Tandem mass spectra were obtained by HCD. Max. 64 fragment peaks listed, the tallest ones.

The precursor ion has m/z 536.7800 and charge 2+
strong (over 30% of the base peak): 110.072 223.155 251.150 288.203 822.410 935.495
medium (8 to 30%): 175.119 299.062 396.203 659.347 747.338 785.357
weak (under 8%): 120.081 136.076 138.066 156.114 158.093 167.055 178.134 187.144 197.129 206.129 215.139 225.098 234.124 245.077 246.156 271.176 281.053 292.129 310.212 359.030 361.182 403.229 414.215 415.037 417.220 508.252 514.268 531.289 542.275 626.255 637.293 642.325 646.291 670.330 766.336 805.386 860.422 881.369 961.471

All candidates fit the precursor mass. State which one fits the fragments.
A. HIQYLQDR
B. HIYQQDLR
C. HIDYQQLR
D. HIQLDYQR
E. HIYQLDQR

B; HIYQQDLR. Series b and y, matched ions: 6 for A, 12 for B, 6 for C, 4 for D and 8 for E.

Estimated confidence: 0.99
Peaks accounted for:
110.07: immonium H
136.08: immonium Y
158.09: y1-NH3
175.12: y1
223.16: a2
251.15: b2
271.18: y2-NH3
288.20: y2
292.13: YQ internal
396.20: b3-H2O
403.23: y3
414.22: b3
531.29: y4
542.28: b4
642.33: y5-NH3
659.35: y5
670.33: b5
785.36: b6
805.39: y6-NH3
822.41: y6
935.50: y7